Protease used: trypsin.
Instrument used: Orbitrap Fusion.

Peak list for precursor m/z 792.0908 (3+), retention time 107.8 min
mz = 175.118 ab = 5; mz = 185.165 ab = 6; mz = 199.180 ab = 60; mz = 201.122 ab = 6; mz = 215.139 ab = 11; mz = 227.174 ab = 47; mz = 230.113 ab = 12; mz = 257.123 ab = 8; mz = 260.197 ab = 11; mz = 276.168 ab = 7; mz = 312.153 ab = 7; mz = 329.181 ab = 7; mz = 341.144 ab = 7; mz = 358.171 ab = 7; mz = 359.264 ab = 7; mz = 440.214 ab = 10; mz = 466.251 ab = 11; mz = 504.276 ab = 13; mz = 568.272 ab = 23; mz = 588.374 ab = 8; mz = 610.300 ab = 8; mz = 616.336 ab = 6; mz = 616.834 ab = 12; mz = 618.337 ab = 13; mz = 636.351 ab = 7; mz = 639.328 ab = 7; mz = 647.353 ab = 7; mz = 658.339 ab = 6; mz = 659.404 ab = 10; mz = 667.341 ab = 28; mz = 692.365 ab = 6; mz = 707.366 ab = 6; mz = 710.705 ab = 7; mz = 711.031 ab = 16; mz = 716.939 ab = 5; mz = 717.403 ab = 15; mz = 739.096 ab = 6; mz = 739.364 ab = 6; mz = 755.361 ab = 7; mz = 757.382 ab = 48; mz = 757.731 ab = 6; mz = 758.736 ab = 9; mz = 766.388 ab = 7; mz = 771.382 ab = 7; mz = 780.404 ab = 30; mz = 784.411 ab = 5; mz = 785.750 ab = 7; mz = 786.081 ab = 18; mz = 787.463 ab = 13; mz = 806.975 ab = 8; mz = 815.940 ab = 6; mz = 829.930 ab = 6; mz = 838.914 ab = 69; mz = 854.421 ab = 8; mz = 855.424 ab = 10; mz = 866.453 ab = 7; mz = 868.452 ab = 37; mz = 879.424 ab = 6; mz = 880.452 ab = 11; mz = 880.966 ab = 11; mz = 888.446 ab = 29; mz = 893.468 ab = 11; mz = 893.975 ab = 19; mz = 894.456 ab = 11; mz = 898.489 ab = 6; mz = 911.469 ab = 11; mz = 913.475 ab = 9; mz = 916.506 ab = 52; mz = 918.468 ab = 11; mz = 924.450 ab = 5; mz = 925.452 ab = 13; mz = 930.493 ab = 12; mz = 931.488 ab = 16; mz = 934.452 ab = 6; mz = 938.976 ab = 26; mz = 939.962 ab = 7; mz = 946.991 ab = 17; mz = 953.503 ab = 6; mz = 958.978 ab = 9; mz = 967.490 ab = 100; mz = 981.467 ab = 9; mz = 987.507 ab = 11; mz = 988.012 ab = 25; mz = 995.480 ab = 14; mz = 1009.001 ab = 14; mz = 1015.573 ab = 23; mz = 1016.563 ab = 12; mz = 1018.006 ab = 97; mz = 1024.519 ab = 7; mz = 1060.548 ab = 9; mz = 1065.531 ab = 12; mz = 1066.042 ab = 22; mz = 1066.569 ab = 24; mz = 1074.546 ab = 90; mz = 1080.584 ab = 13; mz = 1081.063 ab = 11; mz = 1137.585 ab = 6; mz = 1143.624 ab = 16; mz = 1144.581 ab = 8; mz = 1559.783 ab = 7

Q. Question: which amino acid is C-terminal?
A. R, that is, arginine.

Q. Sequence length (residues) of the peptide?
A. The peptide is 21 residues long.

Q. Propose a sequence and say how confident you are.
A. LILTGTVYPQELDGRVDEVTR
Probability correct: 0.99
Alternatives: nothing close

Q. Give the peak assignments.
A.
y17++ 967.490
y18++ 1018.006
y19++ 1074.546
y14++ 838.914
a2 199.180
y13++ 757.382
b2 227.174
y15++ 888.446
y16++ 938.976
y19-NH3++ 1066.042
parent-H2O+++ 786.081
y8 931.488
y18-H2O++ 1009.001
y4 504.276
y19-H2O++ 1065.531
internal LT 215.139
y8++ 466.251
y8-H2O 913.475
y17-NH3++ 958.978
y2 276.168
internal TV 201.122
y1 175.118